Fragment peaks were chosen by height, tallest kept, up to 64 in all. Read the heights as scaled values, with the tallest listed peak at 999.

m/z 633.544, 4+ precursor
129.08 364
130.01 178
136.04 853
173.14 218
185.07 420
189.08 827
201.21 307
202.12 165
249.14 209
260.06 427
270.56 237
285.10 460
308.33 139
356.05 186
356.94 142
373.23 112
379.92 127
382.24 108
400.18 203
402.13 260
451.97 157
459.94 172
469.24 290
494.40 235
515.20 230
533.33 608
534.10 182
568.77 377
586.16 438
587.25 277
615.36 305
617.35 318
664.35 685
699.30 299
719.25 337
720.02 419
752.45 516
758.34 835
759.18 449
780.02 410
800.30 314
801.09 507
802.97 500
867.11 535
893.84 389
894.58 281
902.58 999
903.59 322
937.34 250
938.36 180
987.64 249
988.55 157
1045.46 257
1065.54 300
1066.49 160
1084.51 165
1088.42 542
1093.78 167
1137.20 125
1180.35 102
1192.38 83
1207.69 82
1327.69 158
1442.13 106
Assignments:
285.10,y2 +HE
400.18,y3 +D
586.16,y5 +GE
699.30,y6 +L
800.30,y7 +T
937.34,y8 +H
469.24,y8(2+)
1065.54,y9 +K
533.33,y9(2+)
1180.35,y10 +D
1327.69,y11 +F
664.35,y11(2+)
867.11,y14(2+) +EYL
902.58,y15(2+) +A
987.64,y17(2+) +GL
1088.42,y19(2+) +SN
758.34,y20(3+) +P
189.08,b2 +MG
260.06,b3 +A
615.36,b7
308.33,b7(2+)
136.04,immonium Y
938.36,y8 iso1
Possible sequences:
1. MGAPSNGLAEYLFDKHTLGEDHE (confidence 99%)
Theoretical neutral mass: 2530.1435 Da
Backbone bonds with an ion: 16 of 22
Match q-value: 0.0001
Measured neutral mass: 2530.147 Da
Stretches of unproven order: M1-G2, S5-N6, E10-L12, G19-E20, H22-E23

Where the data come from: Taxon: Xenopus laevis. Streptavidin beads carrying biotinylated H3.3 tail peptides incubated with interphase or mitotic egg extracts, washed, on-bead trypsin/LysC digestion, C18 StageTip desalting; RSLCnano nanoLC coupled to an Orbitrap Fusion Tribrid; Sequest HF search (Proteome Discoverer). The digesting enzyme was trypsin. Ion dissociation was performed by HCD. Low-resolution MS/MS; allow 0.5 m/z on fragment masses.